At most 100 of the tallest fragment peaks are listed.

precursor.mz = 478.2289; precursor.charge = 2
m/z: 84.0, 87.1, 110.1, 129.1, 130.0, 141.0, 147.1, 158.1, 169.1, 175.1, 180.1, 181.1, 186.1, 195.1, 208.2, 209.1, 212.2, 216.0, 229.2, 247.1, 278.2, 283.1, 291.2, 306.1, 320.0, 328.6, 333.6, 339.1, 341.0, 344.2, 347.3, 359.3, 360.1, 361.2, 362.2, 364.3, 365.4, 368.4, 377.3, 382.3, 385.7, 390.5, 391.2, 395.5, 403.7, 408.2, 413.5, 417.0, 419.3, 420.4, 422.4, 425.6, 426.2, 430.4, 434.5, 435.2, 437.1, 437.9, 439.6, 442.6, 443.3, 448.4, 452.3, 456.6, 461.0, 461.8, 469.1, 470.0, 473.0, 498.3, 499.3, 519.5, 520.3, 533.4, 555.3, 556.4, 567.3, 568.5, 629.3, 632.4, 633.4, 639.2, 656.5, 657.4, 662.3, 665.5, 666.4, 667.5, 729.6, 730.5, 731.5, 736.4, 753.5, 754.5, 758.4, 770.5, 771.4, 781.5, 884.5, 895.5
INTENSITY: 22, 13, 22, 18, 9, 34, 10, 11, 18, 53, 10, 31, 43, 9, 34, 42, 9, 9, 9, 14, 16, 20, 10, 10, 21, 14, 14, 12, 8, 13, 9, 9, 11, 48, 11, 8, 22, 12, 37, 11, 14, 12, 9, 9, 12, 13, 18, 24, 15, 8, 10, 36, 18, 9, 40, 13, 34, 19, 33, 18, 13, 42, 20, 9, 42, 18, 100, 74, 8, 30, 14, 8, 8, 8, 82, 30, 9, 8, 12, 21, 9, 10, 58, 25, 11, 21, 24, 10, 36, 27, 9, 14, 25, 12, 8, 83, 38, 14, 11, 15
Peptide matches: {"ANNTGHWR": 0.99}
Mass error: +1.3 ppm | Share of listed intensity explained: 33% | Bond coverage: 7 of 7 | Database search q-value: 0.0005 | Protein: Uncharacterized protein (TGME49_252630, A0A125YXK6) | Residues: 105-112 | Measured neutral mass: 954.443 Da | Stretches of unproven order: none
Fragment assignments: {"y1+": 175.1, "y2+": 361.2, "y3+": 498.3, "y4+": 555.3, "y5+": 656.5, "y6+": 770.5, "y7+": 884.5, "b2+": 186.1, "y2-NH3+": 344.2, "b2-NH3+": 169.1, "b3-NH3+": 283.1, "a2+ or y1-NH3+": 158.1, "prec-H2O++": 469.1, "H immonium": 110.1, "y2+ isotope": 362.2, "y4+ isotope": 556.4, "y5+ isotope": 657.4, "y6+ isotope": 771.4}

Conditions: The sample material stems from Toxoplasma gondii. The digesting enzyme was trypsin. The measurements were made on Orbitrap Eclipse. MS2 resolution: low (0.5 m/z tolerance).